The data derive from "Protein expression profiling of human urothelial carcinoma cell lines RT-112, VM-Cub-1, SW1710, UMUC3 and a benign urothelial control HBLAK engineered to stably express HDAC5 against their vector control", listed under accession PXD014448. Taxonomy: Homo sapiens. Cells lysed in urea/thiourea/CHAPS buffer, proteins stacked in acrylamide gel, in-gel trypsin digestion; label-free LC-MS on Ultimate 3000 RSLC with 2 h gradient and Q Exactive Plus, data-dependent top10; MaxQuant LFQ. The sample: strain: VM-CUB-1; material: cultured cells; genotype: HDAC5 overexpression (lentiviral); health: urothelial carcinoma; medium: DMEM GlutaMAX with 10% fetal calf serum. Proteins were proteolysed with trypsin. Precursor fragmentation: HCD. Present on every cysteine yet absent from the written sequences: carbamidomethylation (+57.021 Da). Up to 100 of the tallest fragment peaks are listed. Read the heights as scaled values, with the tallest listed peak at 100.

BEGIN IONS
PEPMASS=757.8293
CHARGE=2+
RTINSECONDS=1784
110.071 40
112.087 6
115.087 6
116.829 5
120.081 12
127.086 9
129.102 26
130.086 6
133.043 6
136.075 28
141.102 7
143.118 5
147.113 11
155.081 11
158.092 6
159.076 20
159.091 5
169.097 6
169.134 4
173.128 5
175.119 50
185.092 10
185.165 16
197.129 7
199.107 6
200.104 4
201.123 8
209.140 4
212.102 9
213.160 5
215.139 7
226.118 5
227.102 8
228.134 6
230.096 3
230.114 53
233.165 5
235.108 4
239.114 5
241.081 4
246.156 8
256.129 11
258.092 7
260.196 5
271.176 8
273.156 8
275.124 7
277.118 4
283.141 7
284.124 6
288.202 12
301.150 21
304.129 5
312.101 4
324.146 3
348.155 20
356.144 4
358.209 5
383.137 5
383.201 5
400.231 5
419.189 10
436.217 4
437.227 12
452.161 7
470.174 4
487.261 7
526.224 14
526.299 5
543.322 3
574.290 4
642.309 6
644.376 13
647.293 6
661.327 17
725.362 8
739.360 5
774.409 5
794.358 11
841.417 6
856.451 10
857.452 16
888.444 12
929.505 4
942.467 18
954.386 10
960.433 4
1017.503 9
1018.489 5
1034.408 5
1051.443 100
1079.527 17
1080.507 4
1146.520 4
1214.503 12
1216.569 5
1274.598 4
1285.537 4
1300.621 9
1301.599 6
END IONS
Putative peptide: TGAAYPCFCSPQR (near certain)
Theoretical neutral mass: 1513.6442 Da
Precursor error: -0.1 ppm
Intensity explained: 41%
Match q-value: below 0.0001
Source protein: Nondiscriminating glutamyl-tRNA synthetase EARS2, mitochondrial (EARS2, Q5JPH6)
Residues: 134-146
Precursor neutral mass: 1513.644 Da
Order taken from the database: T1-G2, P11-Q12
Peaks accounted for: 112.09 is imm R-17, 120.08 is imm F, 133.04 is imm C(cam), 136.08 is imm Y, 158.09 is y1-17, 159.08 is b2, 175.12 is y1, 200.10 is internal GAA, 212.10 is b3-18, 230.11 is b3, 273.16 is a4, 283.14 is b4-18, 301.15 is b4, 383.20 is y3-17, 400.23 is y3, 487.26 is y4, 526.22 is y8^2, 647.29 is y5, 794.36 is y6, 954.39 is y7, 1034.41 is y8-17, 1051.44 is y8, 1214.50 is y9, 1285.54 is y10
Probably mixed in: IVGPEENLSQAEAR/2 at m/z 756.89, with 213.16 is b2, 246.16 is y2, 574.29 is y5, 661.33 is y6, 739.36 is b7, 774.41 is y7